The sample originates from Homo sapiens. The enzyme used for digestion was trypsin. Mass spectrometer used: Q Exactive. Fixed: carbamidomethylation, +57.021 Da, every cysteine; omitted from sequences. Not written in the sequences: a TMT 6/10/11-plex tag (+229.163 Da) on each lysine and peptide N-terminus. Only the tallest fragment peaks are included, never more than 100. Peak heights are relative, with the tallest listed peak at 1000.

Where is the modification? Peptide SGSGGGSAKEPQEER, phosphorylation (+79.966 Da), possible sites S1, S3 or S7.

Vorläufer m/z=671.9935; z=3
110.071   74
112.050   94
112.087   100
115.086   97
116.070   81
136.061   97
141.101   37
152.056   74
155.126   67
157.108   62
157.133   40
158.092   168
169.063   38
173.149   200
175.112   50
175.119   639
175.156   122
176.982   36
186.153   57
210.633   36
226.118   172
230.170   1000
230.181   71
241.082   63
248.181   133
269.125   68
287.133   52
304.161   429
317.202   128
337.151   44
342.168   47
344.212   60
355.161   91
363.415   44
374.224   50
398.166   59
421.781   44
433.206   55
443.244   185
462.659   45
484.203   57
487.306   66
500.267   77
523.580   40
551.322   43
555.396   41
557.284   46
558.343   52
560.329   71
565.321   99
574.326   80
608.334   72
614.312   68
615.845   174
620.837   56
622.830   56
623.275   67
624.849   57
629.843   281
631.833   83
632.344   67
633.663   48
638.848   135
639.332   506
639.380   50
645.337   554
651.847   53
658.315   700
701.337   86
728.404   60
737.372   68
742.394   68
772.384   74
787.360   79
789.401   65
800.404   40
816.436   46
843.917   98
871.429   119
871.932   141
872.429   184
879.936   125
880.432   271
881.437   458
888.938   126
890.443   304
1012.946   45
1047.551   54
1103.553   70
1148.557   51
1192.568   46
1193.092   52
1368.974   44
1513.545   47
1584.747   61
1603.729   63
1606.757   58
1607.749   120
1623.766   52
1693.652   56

The modification is on S3: SGS[Phospho]GGGSAKEPQEER. It is S3, and not S1, that fits b1 at 317.202 and b2 at 374.224. S3 fits y9++ at 651.847 and y12++ at 737.372; the alternative, S7, fails to.

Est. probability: 99%
Identified fragments: y1 at 175.119, y2 at 304.161, y3 at 433.206, y5 at 658.315, y6 at 787.360, y8++ at 608.334, y9++ at 651.847, y12++ at 737.372, b1 at 317.202, b2 at 374.224, b9++ at 614.312, y1-H2O at 157.108, y1-NH3 at 158.092, y2-NH3 at 287.133, y14-H3PO4++ at 800.404, b3-H3PO4 at 443.244, b4-H3PO4 at 500.267, b5-H3PO4 at 557.284, b7-H3PO4 at 701.337, b8-H3PO4 at 772.384, b9-H3PO4++ at 565.321, b10-H3PO4++ at 629.843, b12-H3PO4++ at 742.394, precursor-H3PO4+++ at 639.332, int(EPQ-H2O) at 337.151, int(EPQ) at 355.161, int(EPQE) at 484.203, int(AKE) at 558.343, imm R-NH3 at 112.087, tag ion at 230.170